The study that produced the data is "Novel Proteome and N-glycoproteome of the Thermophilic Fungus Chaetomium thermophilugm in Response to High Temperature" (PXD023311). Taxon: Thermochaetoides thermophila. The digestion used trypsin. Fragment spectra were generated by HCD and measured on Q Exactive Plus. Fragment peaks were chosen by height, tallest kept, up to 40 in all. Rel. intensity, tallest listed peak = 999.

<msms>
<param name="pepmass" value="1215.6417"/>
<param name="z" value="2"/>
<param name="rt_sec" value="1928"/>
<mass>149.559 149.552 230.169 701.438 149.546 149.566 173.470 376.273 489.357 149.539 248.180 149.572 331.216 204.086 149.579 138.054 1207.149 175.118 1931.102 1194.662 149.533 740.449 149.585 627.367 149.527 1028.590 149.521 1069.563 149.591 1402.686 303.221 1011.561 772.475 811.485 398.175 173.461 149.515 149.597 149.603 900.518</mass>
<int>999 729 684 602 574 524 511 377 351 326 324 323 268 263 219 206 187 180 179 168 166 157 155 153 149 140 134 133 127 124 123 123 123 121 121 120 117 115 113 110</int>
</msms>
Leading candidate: [+229.1629]-TPAQLAEEFADQQAPDLK[+229.1629]
Probability correct: 0.99
Competing matches: none
Modified residues: a TMT 6/10/11-plex tag on the N-terminus and a TMT 6/10/11-plex tag on K18
Molecular formula: C102[13C]8H174N24[15N]2O35
Monoisotopic mass: 2429.2844 Da
Mass error: -6.4 ppm
From protein: Small ribosomal subunit protein uS10m (CTHT_0022500, G0S4E2)
Measured neutral mass: 2429.269 Da
Marked peaks: 376.273 [y1], 489.357 [y2], 701.438 [y4], 772.475 [y5], 1028.590 [y7], 331.216 [b1], 627.367 [b4], 740.449 [b5], 811.485 [b6], 1069.563 [b8], 1402.686 [b11], 1011.561 [y7-17], 303.221 [a1], 230.169 [cleaved tag]